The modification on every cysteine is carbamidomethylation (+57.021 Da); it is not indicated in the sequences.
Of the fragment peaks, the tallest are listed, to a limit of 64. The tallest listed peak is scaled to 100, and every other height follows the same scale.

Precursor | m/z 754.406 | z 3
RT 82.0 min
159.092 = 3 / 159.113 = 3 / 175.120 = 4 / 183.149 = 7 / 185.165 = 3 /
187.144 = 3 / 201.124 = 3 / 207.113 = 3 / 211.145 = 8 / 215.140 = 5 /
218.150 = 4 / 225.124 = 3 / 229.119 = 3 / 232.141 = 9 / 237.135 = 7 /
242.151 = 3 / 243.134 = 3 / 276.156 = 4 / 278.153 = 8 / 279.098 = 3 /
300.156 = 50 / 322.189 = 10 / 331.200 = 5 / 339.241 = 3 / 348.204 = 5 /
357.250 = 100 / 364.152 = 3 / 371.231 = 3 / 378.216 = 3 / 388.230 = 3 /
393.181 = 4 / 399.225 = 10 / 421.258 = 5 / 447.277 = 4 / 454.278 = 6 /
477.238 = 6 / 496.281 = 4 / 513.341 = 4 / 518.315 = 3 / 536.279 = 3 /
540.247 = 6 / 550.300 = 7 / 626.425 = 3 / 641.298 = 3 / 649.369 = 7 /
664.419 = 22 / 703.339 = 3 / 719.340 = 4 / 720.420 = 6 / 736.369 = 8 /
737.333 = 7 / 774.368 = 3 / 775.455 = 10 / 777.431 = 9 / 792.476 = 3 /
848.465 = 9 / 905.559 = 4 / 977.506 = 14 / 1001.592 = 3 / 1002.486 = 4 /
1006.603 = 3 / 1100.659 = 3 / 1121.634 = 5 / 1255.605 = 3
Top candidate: AIHVEVAGAEYDTLQPIHVAK - 99%
Molecular formula: C102H161N27O31
Share of listed intensity explained: 42%
Precursor neutral mass: 2260.196 Da
Peak annotations: 218.150 -> y2 +AK, 159.113 -> y3 2+ +V, 454.278 -> y4 +H, 664.419 -> y6 +PI, 792.476 -> y7 +Q, 905.559 -> y8 +L, 1006.603 -> y9 +T, 1121.634 -> y10 +D, 322.189 -> b3 +AIH, 421.258 -> b4 +V, 550.300 -> b5 +E, 649.369 -> b6 +V, 777.431 -> b8 +AG, 848.465 -> b9 +A, 977.506 -> b10 +E, 1255.605 -> b12 +YD, 201.124 -> y2-NH3, 775.455 -> y7-NH3, 388.230 -> y7-NH3 2+, 300.156 -> EVA internal, 348.204 -> PIH internal, 364.152 -> AEY internal, 399.225 -> VEVA internal

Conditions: organism=Bombyx mori. Experimental condition: material: whole animal; time: egg, freshly laid (white); stage: egg. The peptides come from proteins digested with trypsin. Peptides were fragmented with HCD and the spectra were recorded on Orbitrap Exploris 480.